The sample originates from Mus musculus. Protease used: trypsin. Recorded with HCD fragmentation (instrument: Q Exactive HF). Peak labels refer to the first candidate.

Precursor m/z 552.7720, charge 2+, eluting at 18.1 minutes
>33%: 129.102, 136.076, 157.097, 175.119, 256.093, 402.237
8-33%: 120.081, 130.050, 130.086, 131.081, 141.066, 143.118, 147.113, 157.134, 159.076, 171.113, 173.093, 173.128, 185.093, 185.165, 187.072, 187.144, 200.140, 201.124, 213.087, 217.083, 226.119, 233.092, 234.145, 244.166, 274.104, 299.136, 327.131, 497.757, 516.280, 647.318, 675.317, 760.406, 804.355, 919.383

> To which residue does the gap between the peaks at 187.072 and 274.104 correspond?
The gap amounts to 87.032; the matching residue is serine (S) at residue mass 87.032.

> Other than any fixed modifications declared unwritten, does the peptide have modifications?
No, there is none to report.

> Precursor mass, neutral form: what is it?
Using (m/z − 1.00728) × 2, the mass is 1103.529 Da.

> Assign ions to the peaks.
147.11,y(1)
234.15,y(2)
402.24,y(4)
516.28,y(5)
647.32,y(6)
760.41,y(7)
187.07,b(2)
274.10,b(3)
129.10,y(1)-H2O
130.09,y(1)-NH3
256.09,b(3)-H2O
327.13,b(4)-H2O
159.08,a(2)

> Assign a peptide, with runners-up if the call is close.
ADSAIMNPASK - 0.99

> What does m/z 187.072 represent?
What appears at m/z 187.072 is b(2), namely the first 2 residues (AD), charge 1+.

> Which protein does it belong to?
Clathrin heavy chain 1 (Cltc, Q68FD5), residues 68 to 78 (shared; other genes: 1).

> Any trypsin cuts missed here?
No, none.